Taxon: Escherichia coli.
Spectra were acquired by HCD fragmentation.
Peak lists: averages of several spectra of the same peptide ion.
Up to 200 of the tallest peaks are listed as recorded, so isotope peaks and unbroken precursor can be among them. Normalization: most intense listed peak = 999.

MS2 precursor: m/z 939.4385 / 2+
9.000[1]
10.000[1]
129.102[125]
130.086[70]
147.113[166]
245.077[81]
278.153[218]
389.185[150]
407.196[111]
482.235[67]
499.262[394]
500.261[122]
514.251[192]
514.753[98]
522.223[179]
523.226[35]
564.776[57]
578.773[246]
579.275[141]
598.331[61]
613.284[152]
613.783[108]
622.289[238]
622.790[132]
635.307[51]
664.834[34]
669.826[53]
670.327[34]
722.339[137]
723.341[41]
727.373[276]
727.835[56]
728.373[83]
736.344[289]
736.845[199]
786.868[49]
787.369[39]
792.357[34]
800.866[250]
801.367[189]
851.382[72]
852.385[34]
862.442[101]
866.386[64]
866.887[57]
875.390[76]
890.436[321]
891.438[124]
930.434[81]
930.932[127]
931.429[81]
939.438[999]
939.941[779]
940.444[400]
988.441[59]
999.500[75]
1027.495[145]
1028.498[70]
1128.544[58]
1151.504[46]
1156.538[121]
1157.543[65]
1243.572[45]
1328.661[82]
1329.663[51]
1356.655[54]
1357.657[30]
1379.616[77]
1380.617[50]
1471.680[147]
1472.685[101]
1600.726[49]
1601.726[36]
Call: RLNDVEYHESIDEMK (confident, 99%)
Modifications: none; Molecular formula: C79H124N22O29S; Theoretical neutral mass: 1876.8625 Da; Backbone bonds with an ion: 11 of 14
Assigned peaks:
- y1-H2O+, 129.102
- y1-NH3+, 130.086
- y1+, 147.113
- int. DE, 245.077
- y2+, 278.153
- y3-H2O+, 389.185
- y3+, 407.196
- b4-NH3+, 482.235
- b4+, 499.262
- b4+ 13C, 500.261
- b8++, 514.251
- b8++ 13C, 514.753
- y4+, 522.223
- y4+ 13C, 523.226
- b9++, 578.773
- b9++ 13C, 579.275
- b5+, 598.331
- b10-H2O++, 613.284
- b10-H2O++ 13C, 613.783
- b10++, 622.289
- b10++ 13C, 622.790
- y5+, 635.307
- b11-H2O++, 669.826
- b11-H2O++ 13C, 670.327
- y6+, 722.339
- y6+ 13C, 723.341
- b6+, 727.373
- b12-NH3++, 727.835
- b6+ 13C, 728.373
- b12++, 736.344
- b12++ 13C, 736.845
- b13-NH3++, 792.357
- b13++, 800.866
- b13++ 13C, 801.367
- y7+, 851.382
- y7+ 13C, 852.385
- a7+, 862.442
- b14++, 866.386
- b14++ 13C, 866.887
- b7+, 890.436
- b7+ 13C, 891.438
- precursor-H2O++, 930.434
- precursor-NH3++, 930.932
- precursor-NH3++ 13C, 931.429
- precursor++, 939.438
- precursor++ 13C, 939.941
- precursor++ 13C2, 940.444
- y8+, 988.441
- a8+, 999.500
- b8+, 1027.495
- b8+ 13C, 1028.498
- a9+, 1128.544
- y9+, 1151.504
- b9+, 1156.538
- b9+ 13C, 1157.543
- b10+, 1243.572
- a11+, 1328.661
- a11+ 13C, 1329.663
- b11+, 1356.655
- b11+ 13C, 1357.657
- y11+, 1379.616
- y11+ 13C, 1380.617
- b12+, 1471.680
- b12+ 13C, 1472.685
- b13+, 1600.726
- b13+ 13C, 1601.726